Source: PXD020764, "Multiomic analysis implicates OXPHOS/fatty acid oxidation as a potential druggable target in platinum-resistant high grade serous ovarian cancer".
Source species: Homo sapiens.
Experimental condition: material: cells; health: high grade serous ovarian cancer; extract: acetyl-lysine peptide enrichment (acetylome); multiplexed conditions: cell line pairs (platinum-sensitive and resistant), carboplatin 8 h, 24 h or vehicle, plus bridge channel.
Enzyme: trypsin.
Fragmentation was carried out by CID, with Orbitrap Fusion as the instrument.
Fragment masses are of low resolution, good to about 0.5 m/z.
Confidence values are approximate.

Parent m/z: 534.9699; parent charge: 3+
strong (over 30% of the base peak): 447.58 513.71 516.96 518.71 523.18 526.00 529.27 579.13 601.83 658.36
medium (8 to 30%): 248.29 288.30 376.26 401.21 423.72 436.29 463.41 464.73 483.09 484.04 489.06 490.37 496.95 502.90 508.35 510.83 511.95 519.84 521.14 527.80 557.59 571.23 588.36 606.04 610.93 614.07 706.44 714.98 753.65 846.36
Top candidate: [+229.1629]-PNFSGNWK[+42.0106]IIR (99%)
Molecular formula: C72[13C]4H116N19[15N]O18 | Calculated monoisotopic mass: 1601.8881 Da | Mass error: -0.1 ppm | Explained intensity: 35% | Bonds covered: 8 of 10 | From protein: Cellular retinoic acid-binding protein 2 (CRABP2, P29373) | Location: 2-12 | Precursor neutral mass: 1601.888 Da
Annotation: 288.30 = y2 +IR, 401.21 = y3 +I, 436.29 = y6++ +NWK[+42.0106], 464.73 = y7++ +G, 508.35 = y8++ +S, 588.36 = b3 +[+229.1629]-PNF, 846.36 = b6 +SGN, 423.72 = b6++, 516.96 = b7++ +W, 601.83 = b8++ +K[+42.0106], 658.36 = b9++ +I, 714.98 = b10++ +I, 571.23 = y4 or b3-NH3, 529.27 = prec-H2O+++